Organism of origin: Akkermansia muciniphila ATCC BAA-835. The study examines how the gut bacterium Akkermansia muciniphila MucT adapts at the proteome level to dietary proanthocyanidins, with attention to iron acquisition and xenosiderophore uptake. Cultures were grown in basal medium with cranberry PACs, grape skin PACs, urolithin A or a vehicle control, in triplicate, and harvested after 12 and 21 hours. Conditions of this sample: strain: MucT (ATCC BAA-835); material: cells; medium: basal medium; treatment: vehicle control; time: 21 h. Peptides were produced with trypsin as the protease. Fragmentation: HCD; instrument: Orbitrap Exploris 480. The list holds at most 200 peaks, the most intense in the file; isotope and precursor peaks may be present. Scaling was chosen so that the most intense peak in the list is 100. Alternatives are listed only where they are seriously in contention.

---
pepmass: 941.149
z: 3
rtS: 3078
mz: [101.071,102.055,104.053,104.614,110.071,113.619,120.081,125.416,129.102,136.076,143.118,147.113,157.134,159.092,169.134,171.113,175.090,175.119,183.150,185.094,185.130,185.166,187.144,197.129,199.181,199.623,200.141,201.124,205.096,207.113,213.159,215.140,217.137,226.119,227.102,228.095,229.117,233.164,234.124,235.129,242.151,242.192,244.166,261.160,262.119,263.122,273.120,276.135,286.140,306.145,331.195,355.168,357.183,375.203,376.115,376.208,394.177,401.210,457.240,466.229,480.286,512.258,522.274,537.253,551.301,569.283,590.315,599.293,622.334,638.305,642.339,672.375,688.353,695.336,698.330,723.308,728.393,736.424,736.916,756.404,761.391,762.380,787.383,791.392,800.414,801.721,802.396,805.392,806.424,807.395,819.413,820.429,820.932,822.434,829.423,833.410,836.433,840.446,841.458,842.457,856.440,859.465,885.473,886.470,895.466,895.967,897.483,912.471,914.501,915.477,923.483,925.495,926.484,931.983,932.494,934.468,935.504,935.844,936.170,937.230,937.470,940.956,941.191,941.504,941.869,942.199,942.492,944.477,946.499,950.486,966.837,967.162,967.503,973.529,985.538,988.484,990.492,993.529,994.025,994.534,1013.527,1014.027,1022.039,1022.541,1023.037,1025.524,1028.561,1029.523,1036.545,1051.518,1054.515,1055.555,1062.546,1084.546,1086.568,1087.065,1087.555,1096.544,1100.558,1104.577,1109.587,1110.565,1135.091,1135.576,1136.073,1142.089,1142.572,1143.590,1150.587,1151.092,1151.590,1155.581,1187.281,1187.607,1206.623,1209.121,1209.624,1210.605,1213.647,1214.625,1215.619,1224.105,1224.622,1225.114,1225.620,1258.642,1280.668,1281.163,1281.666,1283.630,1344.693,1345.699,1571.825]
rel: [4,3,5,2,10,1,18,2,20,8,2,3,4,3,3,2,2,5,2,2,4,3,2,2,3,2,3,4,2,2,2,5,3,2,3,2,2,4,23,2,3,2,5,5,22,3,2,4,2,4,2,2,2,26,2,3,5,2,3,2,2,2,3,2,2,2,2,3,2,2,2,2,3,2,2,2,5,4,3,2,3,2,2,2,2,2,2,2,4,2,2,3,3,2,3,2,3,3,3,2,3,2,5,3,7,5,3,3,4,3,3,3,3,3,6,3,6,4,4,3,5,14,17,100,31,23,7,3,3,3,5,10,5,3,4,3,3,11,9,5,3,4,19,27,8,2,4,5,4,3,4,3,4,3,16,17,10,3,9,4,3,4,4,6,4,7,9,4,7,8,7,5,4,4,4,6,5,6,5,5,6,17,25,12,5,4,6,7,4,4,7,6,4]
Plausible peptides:
1. NFIFQEGPVFANIMLADEINRASPK, probability 99%
Modifications: none
Calculated mass: 2820.4269 Da
Bonds covered: 18 of 24
Measured neutral mass: 2820.425 Da
Peaks accounted for: y19++ isotope (1022.54), b3 (375.20), a2 (234.12), b2 (262.12), y1-H2O (129.10), y19++ (1022.04), imm F (120.08), y20++ isotope (1087.07), y20++ (1086.57), y18++ (993.53), y18++ isotope (994.03), y10 (1100.56), y21++ isotope (1151.09), y19++ 2nd isotope (1023.04), y12 (1344.69), y21++ (1150.59), y23++ isotope (1281.16), y16++ (895.47), y21++ 2nd isotope (1151.59), y21-NH3++ (1142.09), y22-NH3++ (1215.62), b21++ (1210.61), y23++ (1280.67), y12 isotope (1345.70), y18++ 2nd isotope (994.53), internal FI (261.16), y2 (244.17), y16++ isotope (895.97), imm M (104.05), y11 (1213.65), y9 (1029.52), y19-NH3++ isotope (1014.03), internal FI-CO (233.16), y23++ 2nd isotope (1281.67), internal LA-CO (157.13), imm Q (101.07), internal FQ (276.14), y8 (914.50), y14 (1571.83), internal LA (185.13), y19-NH3++ (1013.53), b3 isotope (376.21), y1 (147.11), b4 (522.27), internal PV-CO (169.13), b2 isotope (263.12), y8-NH3 (897.48), imm E (102.06), internal PV (197.13), y6 (672.38), a2 isotope (235.13), y3 (331.20), internal SP (185.09)